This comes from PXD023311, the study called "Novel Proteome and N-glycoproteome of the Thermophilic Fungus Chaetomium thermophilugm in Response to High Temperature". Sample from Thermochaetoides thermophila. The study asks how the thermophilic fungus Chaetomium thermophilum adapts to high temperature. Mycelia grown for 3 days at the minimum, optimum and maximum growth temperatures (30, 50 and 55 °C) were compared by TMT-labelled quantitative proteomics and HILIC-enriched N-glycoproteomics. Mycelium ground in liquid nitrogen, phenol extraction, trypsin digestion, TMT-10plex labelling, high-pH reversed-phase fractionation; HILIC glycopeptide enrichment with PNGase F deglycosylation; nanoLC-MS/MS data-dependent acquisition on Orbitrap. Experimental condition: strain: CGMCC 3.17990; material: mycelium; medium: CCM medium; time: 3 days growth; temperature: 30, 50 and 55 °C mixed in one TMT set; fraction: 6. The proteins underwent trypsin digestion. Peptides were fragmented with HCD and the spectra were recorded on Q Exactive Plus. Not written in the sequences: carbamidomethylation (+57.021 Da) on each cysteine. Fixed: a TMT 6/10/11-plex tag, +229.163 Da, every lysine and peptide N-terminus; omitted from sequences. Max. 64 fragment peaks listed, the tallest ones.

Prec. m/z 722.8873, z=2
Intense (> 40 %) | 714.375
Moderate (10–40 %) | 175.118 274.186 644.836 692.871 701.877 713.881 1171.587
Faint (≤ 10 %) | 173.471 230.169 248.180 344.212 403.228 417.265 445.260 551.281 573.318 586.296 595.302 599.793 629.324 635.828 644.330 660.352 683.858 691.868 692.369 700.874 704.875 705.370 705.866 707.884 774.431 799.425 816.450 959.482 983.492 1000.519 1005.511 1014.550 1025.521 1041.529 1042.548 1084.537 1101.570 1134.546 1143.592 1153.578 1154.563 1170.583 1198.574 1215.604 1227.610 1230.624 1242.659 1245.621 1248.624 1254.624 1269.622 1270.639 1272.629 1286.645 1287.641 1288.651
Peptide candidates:
- NTGASRPEEVR | 0.99
Mods: only the fixed ones; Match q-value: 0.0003; From protein: Probable 26S proteasome regulatory subunit p27 (CTHT_0053980, G0SBL2)
Labelled peaks: 175.12 is y(1); 230.17 is intact tag; 274.19 is y(2); 344.21 is b(1); 403.23 is y(3); 417.27 is a(2); 445.26 is b(2); 551.28 is y(10)++; 573.32 is b(4); 586.30 is b(9)++; 629.32 is y(5); 635.83 is b(10)++; 660.35 is b(5); 713.88 is prec-H2O++; 714.38 is prec-NH3++; 799.43 is b(6)-NH3; 816.45 is b(6); 983.49 is y(9)-NH3; 1000.52 is y(9); 1014.55 is a(8); 1025.52 is b(8)-NH3; 1042.55 is b(8); 1084.54 is y(10)-NH3; 1101.57 is y(10); 1143.59 is a(9); 1153.58 is b(9)-H2O; 1154.56 is b(9)-NH3; 1171.59 is b(9)